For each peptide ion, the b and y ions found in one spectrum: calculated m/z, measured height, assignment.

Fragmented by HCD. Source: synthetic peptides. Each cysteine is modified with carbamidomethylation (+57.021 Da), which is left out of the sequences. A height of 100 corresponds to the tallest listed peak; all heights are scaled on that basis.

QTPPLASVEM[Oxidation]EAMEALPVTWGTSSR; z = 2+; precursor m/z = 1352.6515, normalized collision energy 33
175.119  50 y1
230.114  54 b2
1174.621  100 y11
1303.664  82 y12

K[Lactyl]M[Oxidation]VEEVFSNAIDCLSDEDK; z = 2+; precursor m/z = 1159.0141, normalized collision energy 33
147.113  25 y1
262.140  30 y2
348.159  100 b2
447.227  49 b3
506.209  38 y4
593.241  57 y5
705.312  43 b5
706.325  58 y6
804.381  19 b6

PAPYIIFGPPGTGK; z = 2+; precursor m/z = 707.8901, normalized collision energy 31
147.113  60 y1
169.097  47 b2
204.134  18 y2
266.150  17 b3
362.203  4 y4
429.213  25 b4
459.256  11 y5
493.787  6 y10++
542.297  28 b5
556.309  55 y6
575.319  2 y11++
613.330  71 y7
623.845  10 y12++
655.381  8 b6
760.399  100 y8
802.450  2 b7
873.483  92 y9
986.567  25 y10
1149.630  10 y11
1246.683  15 y12

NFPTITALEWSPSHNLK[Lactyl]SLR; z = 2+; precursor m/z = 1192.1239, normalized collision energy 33
175.119  19 y1
262.119  19 b2
288.203  5 y2
359.171  13 b3
375.235  12 y3
460.219  4 b4
573.303  6 b5
575.351  9 y4
688.435  8 y5
802.478  15 y6
939.537  8 y7
1061.568  17 y18++
1123.622  100 y9
1135.102  5 y19++
1210.654  85 y10
1396.733  70 y11
1525.776  52 y12
1638.860  36 y13
1709.897  26 y14
1810.945  28 y15

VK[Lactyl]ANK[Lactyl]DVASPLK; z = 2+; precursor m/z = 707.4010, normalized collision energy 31
147.113  60 y1
260.197  18 y2
300.192  100 b2
357.250  62 y3
371.229  29 b3
444.282  60 y4
450.245  8 b7++
465.269  5 y8++
515.319  29 y5
577.806  12 b10++
614.387  14 y6
657.867  42 y11++
729.414  39 y7
800.415  4 b6
899.483  6 b7
929.530  17 y8
970.520  2 b8
1043.573  20 y9
1114.610  39 y10

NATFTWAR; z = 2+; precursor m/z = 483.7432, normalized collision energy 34
175.119  51 y1
186.087  27 b2
246.156  13 y2
267.145  2 y4++
287.135  6 b3
391.203  81 y6++
432.235  29 y3
533.283  62 y4
680.352  77 y5
781.399  100 y6
852.436  8 y7

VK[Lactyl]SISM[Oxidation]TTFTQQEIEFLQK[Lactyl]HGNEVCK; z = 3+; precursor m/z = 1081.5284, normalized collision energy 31
147.113  15 y1
300.192  100 b2
307.143  4 y2
353.663  1 y6++
387.224  36 b3
500.308  9 b4
542.273  3 b9++
587.340  8 b5
649.297  4 y5
706.319  3 y6
734.375  1 b6
780.877  3 y12++
785.377  8 b13++
835.423  1 b7
841.919  1 b14++
843.378  2 y7
901.941  2 y14++
906.440  4 b15++
936.471  3 b8
965.970  1 y15++
1029.999  4 y16++
1036.516  1 b17++
1043.494  2 y8
1080.523  2 y17++
1083.539  1 b9
1171.552  2 y9
1184.587  3 b10
1255.105  3 y20++
1297.644  3 b21++
1372.139  6 y22++
1431.705  2 y11
1440.704  6 b12
1572.255  2 y25++
1673.832  1 y13
1930.933  1 y15

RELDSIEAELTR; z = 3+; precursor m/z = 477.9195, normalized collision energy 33
175.119  26 y1
276.167  21 y2
286.151  3 b2
389.251  34 y3
399.235  7 b3
514.262  48 b4
518.293  33 y4
589.330  60 y5
601.294  100 b5
714.378  31 b6
718.373  57 y6
831.457  4 y7
843.421  23 b7
914.458  4 b8

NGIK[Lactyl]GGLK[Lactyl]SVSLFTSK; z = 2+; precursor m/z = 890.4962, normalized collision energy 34
147.113  63 y1
234.145  75 y2
335.193  100 y3
482.261  95 y4
500.277  77 b9++
595.345  17 y5
682.377  17 y6
781.445  58 y7
833.475  10 y15++
1445.800  45 b13
1546.848  22 b14
1633.880  16 b15

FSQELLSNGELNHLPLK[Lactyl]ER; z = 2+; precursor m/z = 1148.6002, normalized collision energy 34
175.119  30 y1
304.162  7 y2
363.166  6 b3
492.209  18 b4
504.278  8 y3
605.293  8 b5
714.414  100 y5
805.409  3 b7
827.499  22 y6
964.557  21 y7
1078.600  12 y8
1191.684  16 y9
1320.727  4 y10
1377.749  19 y11
1491.791  19 y12
1578.823  36 y13
1691.907  20 y14
1804.992  6 y15

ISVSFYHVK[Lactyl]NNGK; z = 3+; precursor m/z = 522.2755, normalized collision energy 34
147.113  79 y1
201.123  69 b2
204.134  80 y2
300.192  4 b3
318.177  26 y3
432.220  38 y4
434.735  64 y7++
516.267  39 y8++
589.801  38 y9++
624.325  8 b10++
632.336  83 y5
633.317  95 y10++
682.852  46 y11++
697.356  6 b6
726.367  54 y12++
731.405  100 y6
834.414  58 b7
868.464  94 y7
933.483  5 b8
1031.527  57 y8
1178.595  18 y9
1265.627  38 y10

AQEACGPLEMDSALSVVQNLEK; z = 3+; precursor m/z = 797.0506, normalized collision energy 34
147.113  13 y1
200.103  34 b2
276.155  12 y2
329.146  27 b3
389.239  12 y3
400.183  14 b4
503.282  32 y4
560.213  17 b5
617.235  10 b6
631.341  33 y5
714.288  4 b7
730.409  78 y6
827.372  17 b8
829.478  35 y7
915.469  8 y17++
916.510  100 y8
956.414  32 b9
1029.594  36 y9
1087.455  4 b10
1100.631  9 y10
1187.663  9 y11
1202.482  5 b11
1289.514  5 b12
1302.690  6 y12
1360.551  7 b13
1433.730  4 y13
1562.773  4 y14